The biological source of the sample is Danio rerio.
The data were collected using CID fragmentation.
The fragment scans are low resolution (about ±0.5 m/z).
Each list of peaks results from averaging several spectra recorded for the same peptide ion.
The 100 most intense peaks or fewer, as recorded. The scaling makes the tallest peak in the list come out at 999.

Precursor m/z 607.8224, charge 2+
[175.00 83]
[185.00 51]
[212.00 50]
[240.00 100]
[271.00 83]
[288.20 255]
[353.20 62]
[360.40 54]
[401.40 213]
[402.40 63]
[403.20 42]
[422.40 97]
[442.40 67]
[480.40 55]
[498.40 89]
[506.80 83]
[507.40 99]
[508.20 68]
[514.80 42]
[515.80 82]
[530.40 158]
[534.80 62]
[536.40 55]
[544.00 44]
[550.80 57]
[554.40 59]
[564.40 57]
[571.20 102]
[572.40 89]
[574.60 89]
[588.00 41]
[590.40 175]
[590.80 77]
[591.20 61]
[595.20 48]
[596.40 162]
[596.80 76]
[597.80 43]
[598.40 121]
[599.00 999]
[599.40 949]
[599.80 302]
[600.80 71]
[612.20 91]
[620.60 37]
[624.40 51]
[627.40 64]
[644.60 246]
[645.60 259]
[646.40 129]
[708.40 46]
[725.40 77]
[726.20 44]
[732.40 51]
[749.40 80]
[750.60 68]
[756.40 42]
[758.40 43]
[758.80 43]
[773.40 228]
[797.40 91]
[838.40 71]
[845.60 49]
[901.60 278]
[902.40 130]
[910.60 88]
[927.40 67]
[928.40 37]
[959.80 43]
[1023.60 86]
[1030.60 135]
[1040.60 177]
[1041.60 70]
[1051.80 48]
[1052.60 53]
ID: ALEQENELLR
Confidence in the match: 99%
Not ruled out: none
Formula: C51H87N15O19
Calculated mass: 1213.6303 Da
Explained intensity: 43%
Fragment assignments:
| m/z | ion |
|---|---|
| 175.00 | y1 |
| 288.20 | y2 |
| 401.40 | y3 |
| 402.40 | y3 iso1 |
| 515.80 | y8++ |
| 530.40 | y4 |
| 554.40 | b5-NH3 |
| 571.20 | b5 |
| 599.00 | precursor-H2O++ |
| 627.40 | y5-NH3 |
| 644.60 | y5 |
| 756.40 | y6-NH3 |
| 773.40 | y6 |
| 797.40 | b7-NH3 |
| 901.60 | y7 |
| 902.40 | y7 iso1 |
| 910.60 | b8-NH3 |
| 927.40 | b8 |
| 928.40 | b8 iso1 |
| 1023.60 | b9-NH3 |
| 1030.60 | y8 |
| 1040.60 | b9 |
| 1041.60 | b9 iso1 |